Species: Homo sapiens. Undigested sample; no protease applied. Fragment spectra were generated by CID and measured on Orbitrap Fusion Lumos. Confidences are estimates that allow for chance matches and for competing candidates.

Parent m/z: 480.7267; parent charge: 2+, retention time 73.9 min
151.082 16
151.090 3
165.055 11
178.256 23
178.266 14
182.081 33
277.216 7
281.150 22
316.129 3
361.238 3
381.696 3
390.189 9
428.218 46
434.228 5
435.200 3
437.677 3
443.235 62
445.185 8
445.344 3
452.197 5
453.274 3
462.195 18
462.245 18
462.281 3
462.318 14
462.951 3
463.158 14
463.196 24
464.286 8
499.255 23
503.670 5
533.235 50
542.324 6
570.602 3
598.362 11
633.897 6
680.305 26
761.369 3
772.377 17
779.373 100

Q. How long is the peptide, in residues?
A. The peptide is 9 residues long.

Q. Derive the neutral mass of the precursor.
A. Evaluating 2 × (m/z − 1.00728) gives 959.439 Da.

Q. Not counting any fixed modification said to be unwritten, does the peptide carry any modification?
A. None.

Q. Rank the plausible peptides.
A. AEGGFAFVY
Reliability: secure
Other contenders: -

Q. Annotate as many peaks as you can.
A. y1+ (182.081), y2+ (281.150), y3+ (428.218), b5+ (462.195), y4+ (499.255), b6+ (533.235), b7+ (680.305), b8-H2O+ (761.369), b8+ (779.373)

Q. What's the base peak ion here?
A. The peak at m/z 779.373 is assigned to b8+, which represents the first 8 residues (AEGGFAFV), charge 1+.

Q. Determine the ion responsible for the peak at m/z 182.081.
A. m/z 182.081 is y1+: the last residue (Y), charge 1+.

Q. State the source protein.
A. Cyclin-G-associated kinase (GAK, O14976), residues 47 to 55.